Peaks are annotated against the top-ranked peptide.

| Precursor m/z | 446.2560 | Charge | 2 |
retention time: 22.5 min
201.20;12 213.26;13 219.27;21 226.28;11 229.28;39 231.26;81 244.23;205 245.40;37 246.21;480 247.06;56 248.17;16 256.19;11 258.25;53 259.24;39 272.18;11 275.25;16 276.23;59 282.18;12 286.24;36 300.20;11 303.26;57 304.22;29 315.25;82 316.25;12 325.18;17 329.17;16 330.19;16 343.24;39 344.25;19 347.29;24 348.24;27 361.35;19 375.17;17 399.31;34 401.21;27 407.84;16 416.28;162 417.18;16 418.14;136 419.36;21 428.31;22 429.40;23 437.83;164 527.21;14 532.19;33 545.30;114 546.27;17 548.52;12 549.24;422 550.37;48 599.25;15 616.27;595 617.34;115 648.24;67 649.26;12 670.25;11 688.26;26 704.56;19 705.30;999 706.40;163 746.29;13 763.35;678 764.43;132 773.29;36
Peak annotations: 246.21 y2; 258.25 b2-H2O; 276.23 b2; 303.26 y3; 347.29 b3; 399.31 y4-NH3; 416.28 y4; 417.18 y4 13C; 545.30 y5; 546.27 y5 13C; 616.27 y6; 617.34 y6 13C; 763.35 y7; 764.43 y7 13C
ID: KFAELGAR [99%]
Elemental formula: C40H66N12O11 | Bonds covered: 6 of 7 | Residues the ladder does not order: A7-R8

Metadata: The sample is from Bacillus subtilis subsp. subtilis NCIB 3610 = ATCC 6051 = DSM 10. Proteolytic enzyme: trypsin. Peptides were fragmented with HCD. MS2 resolution: low (0.5 m/z tolerance).